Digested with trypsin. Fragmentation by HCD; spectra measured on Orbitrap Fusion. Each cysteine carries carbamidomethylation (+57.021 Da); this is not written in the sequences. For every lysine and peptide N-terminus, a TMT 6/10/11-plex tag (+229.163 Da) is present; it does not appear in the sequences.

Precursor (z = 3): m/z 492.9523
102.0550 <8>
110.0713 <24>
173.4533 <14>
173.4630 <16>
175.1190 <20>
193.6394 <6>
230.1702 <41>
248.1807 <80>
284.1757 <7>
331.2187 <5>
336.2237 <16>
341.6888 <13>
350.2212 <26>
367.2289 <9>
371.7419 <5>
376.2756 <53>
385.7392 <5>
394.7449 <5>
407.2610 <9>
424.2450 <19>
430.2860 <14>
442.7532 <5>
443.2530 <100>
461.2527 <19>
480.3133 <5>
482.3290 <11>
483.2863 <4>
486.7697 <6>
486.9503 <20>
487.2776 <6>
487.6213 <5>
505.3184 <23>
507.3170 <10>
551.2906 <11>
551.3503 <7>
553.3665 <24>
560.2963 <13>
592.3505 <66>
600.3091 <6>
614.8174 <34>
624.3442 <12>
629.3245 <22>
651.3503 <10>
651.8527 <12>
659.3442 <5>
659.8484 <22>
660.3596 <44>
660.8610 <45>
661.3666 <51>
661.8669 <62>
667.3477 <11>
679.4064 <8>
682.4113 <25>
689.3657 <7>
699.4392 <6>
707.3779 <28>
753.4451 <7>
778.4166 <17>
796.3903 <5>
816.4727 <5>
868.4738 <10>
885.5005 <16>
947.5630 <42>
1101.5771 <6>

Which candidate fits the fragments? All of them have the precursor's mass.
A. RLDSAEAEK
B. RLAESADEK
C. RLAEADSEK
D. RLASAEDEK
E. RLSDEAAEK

It is C, RLAEADSEK.

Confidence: very strong
Annotated peaks: y1 376.2756; y2 505.3184; y3 592.3505; y4 707.3779; y5 778.4166; b1^2 193.6394; b4 699.4392; b4^2 350.2212; b5^2 385.7392; b6 885.5005; b6^2 443.2530; b7^2 486.7697; b8 1101.5771; b8^2 551.2906; y4-18 689.3657; b2-17 482.3290; b3-17 553.3665; b4-17 682.4113; b5-17 753.4451; b6-17 868.4738; prec-18^3 486.9503; prec-17^3 487.2776; imm. E 102.0550; cleaved tag 230.1702